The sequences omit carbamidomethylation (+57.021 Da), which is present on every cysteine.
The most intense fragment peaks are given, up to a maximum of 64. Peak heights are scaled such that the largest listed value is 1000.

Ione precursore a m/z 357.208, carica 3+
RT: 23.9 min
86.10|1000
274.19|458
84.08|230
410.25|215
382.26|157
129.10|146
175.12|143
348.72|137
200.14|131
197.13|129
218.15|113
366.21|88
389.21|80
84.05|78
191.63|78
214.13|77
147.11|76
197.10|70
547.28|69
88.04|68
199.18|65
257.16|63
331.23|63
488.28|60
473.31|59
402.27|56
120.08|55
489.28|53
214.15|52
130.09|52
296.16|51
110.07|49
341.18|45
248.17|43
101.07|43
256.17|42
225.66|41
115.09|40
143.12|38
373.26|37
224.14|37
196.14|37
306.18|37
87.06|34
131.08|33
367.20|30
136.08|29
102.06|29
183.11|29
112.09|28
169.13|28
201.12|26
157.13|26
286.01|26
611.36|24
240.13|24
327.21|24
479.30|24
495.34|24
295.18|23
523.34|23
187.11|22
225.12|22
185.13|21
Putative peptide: GRPVLSADVR
Match probability: 0.99
Could also be: none
Modified residues: none
Share of listed intensity explained: 52%
Cleavages seen: 6 of 9
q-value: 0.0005
Precursor neutral mass: 1068.602 Da
Order not fixed by the main ion series: G1-R2, P3-V4, S6-A7
Interpreted peaks:
m/z 86.10: imm. L/I
m/z 88.04: imm. D
m/z 112.09: imm. R-NH3
m/z 169.13: int PV-CO
m/z 175.12: y1
m/z 183.11: int LS-H2O
m/z 197.10: b2-NH3
m/z 197.13: int PV
m/z 201.12: int LS
m/z 214.13: b2
m/z 257.16: y2-NH3
m/z 274.19: y2
m/z 382.26: a4
m/z 389.21: y3
m/z 410.25: b4
m/z 495.34: a5
m/z 523.34: b5
m/z 547.28: y5

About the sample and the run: Protein cleavage by trypsin. Instrument used: Q Exactive HF. Fragmentation used: HCD.